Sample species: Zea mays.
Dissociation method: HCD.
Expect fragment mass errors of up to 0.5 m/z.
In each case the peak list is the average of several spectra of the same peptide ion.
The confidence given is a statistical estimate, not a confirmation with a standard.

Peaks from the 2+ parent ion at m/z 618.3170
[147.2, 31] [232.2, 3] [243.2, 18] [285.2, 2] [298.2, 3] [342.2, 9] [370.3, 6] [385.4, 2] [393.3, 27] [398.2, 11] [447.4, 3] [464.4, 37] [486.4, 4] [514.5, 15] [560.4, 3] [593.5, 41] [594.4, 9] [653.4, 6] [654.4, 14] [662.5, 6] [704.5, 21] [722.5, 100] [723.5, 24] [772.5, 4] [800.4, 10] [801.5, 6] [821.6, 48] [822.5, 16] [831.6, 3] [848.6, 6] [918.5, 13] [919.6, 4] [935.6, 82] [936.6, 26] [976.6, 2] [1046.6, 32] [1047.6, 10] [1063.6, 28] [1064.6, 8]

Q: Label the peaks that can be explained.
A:
y1	147.2
y3	393.3
b4-17	398.2
y4-17	447.4
y4	464.4
a5	486.4
b5	514.5
y5	593.5
y5+i	594.4
y6-18	704.5
y6	722.5
y6+i	723.5
b7	772.5
y7	821.6
y7+i	822.5
y8-17	918.5
y8-17+i	919.6
y8	935.6
y8+i	936.6
y9-17	1046.6
y9-17+i	1047.6
y9	1063.6
y9+i	1064.6

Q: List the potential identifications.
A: TAQNVEEAFVK 0.99

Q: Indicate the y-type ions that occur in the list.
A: y1, y3, y4, y5, y6, y7, y8 and y9.

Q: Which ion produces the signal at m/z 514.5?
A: The ion at m/z 514.5 is b5, corresponding to the first 5 residues (TAQNV), charge 1+.